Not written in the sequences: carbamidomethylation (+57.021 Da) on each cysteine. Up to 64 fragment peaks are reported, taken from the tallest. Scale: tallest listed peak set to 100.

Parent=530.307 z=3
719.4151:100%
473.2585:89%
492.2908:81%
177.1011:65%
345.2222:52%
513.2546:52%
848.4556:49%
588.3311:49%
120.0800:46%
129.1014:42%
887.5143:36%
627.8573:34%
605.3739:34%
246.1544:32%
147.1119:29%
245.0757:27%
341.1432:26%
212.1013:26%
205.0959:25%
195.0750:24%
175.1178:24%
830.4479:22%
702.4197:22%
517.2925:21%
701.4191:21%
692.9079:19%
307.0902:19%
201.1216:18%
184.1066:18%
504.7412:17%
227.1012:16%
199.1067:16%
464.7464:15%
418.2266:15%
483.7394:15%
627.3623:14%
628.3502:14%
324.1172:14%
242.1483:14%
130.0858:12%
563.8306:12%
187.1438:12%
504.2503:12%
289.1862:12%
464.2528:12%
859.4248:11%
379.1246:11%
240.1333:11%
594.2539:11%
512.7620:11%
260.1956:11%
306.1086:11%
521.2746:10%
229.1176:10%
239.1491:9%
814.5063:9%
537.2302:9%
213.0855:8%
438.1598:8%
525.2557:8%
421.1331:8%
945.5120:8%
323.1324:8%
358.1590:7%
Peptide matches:
1. GFLQQKPSSATAIIK, probability 90%
Formula: C72H121N19O21 | Calculated monoisotopic mass: 1587.8984 Da | Bonds covered: 5 of 14 | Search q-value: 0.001 | Protein: MIF4G domain-containing protein (smg-3, C2BR97) | Protein positions: 517-531 | Protein's organism: Caenorhabditis elegans | Measured neutral mass: 1587.899 Da
Assigned peaks: 120.0800 = immonium F; 129.1014 = y1-H2O+; 130.0858 = y1-NH3+; 147.1119 = y1+; 177.1011 = a2+; 187.1438 = y3++; 205.0959 = b2+; 260.1956 = y2+; 627.3623 = y12-H2O++; 627.8573 = y12-NH3++; 692.9079 = y13++; 887.5143 = y9+

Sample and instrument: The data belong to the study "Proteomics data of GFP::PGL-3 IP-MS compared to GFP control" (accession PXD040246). The origin of the sample is Caenorhabditis elegans. Peptides were produced with trypsin as the protease. Peptides were fragmented with HCD and the spectra were recorded on Orbitrap Exploris 480.